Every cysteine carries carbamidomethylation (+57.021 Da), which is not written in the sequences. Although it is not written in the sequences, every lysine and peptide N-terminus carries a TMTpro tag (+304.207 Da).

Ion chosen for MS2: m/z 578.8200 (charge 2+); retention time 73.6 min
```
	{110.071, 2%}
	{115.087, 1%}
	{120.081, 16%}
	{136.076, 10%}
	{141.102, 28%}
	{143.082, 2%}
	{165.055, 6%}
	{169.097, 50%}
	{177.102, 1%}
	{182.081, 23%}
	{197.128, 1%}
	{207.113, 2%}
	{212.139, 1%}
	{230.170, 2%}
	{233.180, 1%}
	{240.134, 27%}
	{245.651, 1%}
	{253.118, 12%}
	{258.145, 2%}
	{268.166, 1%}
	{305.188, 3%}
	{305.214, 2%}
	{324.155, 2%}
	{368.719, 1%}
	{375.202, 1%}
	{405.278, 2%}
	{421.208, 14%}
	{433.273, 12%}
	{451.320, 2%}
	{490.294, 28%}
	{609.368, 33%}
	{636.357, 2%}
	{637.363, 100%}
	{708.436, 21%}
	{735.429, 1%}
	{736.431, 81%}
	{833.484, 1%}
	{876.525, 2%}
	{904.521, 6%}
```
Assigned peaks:
182.081	y1
253.118	y2
324.155	y3
421.208	y4
433.273	b1
490.294	b2
637.363	b3
736.431	b4
833.484	b5
904.521	b6
405.278	a1
609.368	a3
708.436	a4
876.525	a6
115.087	int. AA-28
141.102	int. PA-28
143.082	int. AA
169.097	int. PA
197.128	int. VP
240.134	int. PAA
268.166	int. VPA
120.081	imm(F)
136.076	imm(Y)
305.214	intact tag
Leading candidate: QGFVPAAY (99%)
Elemental formula: C49[13C]7H82N10[15N]2O14; Calculated monoisotopic mass: 1155.6249 Da; Share of listed intensity explained: 94%; Bond coverage: 7 of 7; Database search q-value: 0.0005; Specificity: one end was not made by the enzyme

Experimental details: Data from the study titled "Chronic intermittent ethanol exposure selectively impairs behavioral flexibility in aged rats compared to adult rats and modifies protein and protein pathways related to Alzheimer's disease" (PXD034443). Organism of origin: Rattus norvegicus. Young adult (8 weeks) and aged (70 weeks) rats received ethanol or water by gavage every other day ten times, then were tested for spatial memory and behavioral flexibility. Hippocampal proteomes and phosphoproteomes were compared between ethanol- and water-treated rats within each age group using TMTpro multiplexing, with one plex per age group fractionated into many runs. Sample details: material: hippocampus; time: aged (70 weeks old at start); tmt mix: ethanol gavage and water gavage rats; fraction: 4. Peptides were generated by digestion with trypsin. The instrument in this experiment was Q Exactive HF.